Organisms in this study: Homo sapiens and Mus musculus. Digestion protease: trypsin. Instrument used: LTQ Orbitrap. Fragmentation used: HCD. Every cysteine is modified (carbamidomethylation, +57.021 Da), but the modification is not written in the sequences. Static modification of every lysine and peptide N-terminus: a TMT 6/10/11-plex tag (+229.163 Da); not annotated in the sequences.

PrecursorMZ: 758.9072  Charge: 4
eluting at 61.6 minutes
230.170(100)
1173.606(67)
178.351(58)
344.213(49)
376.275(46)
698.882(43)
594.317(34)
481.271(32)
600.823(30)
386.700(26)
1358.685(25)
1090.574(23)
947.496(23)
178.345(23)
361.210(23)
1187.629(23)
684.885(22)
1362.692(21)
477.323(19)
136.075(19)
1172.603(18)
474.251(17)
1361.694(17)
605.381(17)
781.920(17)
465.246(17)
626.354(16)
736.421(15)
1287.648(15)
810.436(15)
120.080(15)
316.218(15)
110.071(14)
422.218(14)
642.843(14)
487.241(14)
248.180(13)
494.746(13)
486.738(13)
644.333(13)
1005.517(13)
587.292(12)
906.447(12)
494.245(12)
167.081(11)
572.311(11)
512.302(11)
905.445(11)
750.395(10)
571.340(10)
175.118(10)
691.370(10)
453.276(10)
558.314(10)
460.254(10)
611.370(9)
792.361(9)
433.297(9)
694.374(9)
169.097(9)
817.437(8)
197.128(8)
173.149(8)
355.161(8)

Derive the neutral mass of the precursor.
Mass (neutral) 3031.600 Da, computed as (m/z − 1.00728) × 4.

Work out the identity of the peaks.
376.275: y1, 477.323: y2, 605.381: y3, 736.421: y4, 1090.574: y7, 1187.629: y8, 594.317: y8(2+), 642.843: y9(2+), 691.370: y10(2+), 361.210: b1, 626.354: b4, 810.436: b6, 947.496: b7, 474.251: b7(2+), 572.311: b9(2+), 600.823: b10(2+), 698.882: b12(2+), 465.246: b7-18(2+), 781.920: b14-18(2+), 817.437: b15-18(2+), 355.161: PEQ internal, 587.292: PPAPSH internal, 110.071: imm H, 230.170: tag ion

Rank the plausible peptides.
MPPAPSHPVGPVPSAPPPPEQMQTK
Probability correct: 0.99

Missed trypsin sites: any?
Missed cleavages: none.

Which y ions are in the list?
y1, y2, y3, y4, y7, y8, y9 and y10.

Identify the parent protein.
SEC24 homolog B, COPII coat complex component (Sec24b, Q80ZX0, Mus musculus), residues 315 to 339.